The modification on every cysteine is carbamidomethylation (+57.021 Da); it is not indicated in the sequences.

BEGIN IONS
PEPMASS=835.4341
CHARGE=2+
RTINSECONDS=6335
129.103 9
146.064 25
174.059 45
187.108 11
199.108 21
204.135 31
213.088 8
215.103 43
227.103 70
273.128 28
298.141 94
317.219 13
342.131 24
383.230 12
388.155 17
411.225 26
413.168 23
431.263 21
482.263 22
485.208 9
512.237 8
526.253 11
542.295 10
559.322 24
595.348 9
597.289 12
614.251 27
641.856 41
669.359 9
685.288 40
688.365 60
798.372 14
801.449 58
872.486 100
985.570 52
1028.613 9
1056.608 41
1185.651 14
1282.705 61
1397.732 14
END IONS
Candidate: LKY[Phospho]AELAALEFPPK (35%)
Precursor neutral mass: 1668.854 Da
Matched peaks: y7 = 801.449, y8 = 872.486, y9 = 985.570, y11 = 1185.651, b3 = 485.208, b5 = 685.288, b6 = 798.372, y1-H2O = 129.103

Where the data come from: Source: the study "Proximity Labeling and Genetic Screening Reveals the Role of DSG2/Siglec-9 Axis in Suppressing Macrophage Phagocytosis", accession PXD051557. Species sampled: Homo sapiens. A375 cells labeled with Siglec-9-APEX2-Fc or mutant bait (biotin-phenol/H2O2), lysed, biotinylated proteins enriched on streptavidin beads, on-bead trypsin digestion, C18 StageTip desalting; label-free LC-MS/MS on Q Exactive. The sample: strain: A375 melanoma cell line; material: cells; extract: streptavidin enrichment of biotinylated proteins. The peptides result from digestion with trypsin. The fragmentation method was HCD, and the measurements were made on Q Exactive.